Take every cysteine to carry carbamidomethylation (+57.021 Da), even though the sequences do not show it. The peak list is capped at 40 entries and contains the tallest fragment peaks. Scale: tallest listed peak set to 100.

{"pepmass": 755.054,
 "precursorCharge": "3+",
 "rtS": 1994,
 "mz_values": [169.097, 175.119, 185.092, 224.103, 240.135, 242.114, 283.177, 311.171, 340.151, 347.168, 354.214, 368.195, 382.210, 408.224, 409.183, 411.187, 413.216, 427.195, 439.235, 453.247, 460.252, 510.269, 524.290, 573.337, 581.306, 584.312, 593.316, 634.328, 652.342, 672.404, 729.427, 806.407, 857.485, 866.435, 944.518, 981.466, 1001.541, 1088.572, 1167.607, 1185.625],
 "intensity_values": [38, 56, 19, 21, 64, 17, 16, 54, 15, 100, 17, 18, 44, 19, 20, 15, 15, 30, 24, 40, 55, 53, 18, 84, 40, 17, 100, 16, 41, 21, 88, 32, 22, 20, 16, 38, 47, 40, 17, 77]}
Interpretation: AAPAAAAGAPGSGGAPSGSQGVLIGDR
Estimated probability: 0.98
Molecular formula: C94H155N31O34
Matched intensity: 81%
Cleavages seen: 17 of 26
Source protein: Cyclin-L2 (CCNL2, Q96S94)
Taxon: Homo sapiens
Measured neutral mass: 2262.140 Da
Residues the ladder does not order: A1-P3, A7-G8, P10-A15, G25-D26
Ion assignments: 175.119 = y1; 347.168 = y3; 460.252 = y4; 573.337 = y5; 672.404 = y6; 729.427 = y7; 857.485 = y8; 944.518 = y9; 1001.541 = y10; 1088.572 = y11; 1185.625 = y12; 593.316 = y12 2+; 240.135 = b3; 311.171 = b4; 382.210 = b5; 453.247 = b6; 581.306 = b8; 652.342 = b9; 1167.607 = y12-H2O; 584.312 = y12-H2O 2+; 634.328 = b9-H2O; 283.177 = a4; 354.214 = a5; 169.097 = int. AP; 185.092 = int. PS; 224.103 = int. PGS-H2O; 242.114 = int. PGS; 427.195 = int. PGSGGA

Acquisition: This sample is of Homo sapiens origin. Fragmentation mode: HCD.